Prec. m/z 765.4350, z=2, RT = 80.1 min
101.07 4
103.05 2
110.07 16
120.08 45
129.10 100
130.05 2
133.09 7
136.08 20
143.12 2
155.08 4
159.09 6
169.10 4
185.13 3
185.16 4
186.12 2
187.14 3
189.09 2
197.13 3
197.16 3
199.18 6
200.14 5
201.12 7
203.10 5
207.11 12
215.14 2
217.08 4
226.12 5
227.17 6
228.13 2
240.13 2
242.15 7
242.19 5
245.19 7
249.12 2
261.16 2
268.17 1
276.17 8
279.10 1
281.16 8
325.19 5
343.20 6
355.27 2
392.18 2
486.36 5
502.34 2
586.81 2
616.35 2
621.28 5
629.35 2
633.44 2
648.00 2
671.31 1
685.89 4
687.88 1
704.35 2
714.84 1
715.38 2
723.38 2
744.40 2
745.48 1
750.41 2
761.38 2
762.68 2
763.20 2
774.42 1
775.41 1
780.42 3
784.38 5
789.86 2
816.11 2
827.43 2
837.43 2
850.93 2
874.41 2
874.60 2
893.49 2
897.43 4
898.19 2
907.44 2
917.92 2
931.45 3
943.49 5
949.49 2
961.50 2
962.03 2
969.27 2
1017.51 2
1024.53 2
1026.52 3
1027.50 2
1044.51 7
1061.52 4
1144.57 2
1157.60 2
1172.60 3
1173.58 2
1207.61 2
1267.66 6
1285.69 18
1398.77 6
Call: [Acetyl]-AKTYDYLFKLLL (prob. 0.99)
Modified residues: acetylation on the N-terminus | Chemical formula: C76H116N14O19 | Error: +0.9 ppm | Backbone bonds with an ion: 8 of 11 | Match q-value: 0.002 | Observed mass: 1528.855 Da | Order not shown by the fragments: A1-K2, Y4-D5, Y6-L7
Fragment annotation:
mz,ion
245.19,y2
486.36,y4
633.44,y5
242.15,b2
343.20,b3
621.28,b5
897.43,b7
1044.51,b8
1172.60,b9
586.81,b9²⁺
1285.69,b10
1398.77,b11
227.17,y2-H2O
325.19,b3-H2O
1267.66,b10-H2O
355.27,int(KLL)
392.18,int(DYL)
502.34,int(LFKL)
120.08,immonium F
136.08,immonium Y

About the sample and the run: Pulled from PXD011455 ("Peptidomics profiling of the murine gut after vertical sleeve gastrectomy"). This one is from Mus musculus. Conditions of this sample: extract: 80% acetonitrile supernatant, HLB solid phase extraction, reduced and alkylated peptides. Measurement was carried out with no protease digestion. The experiment used Q Exactive as its mass spectrometer.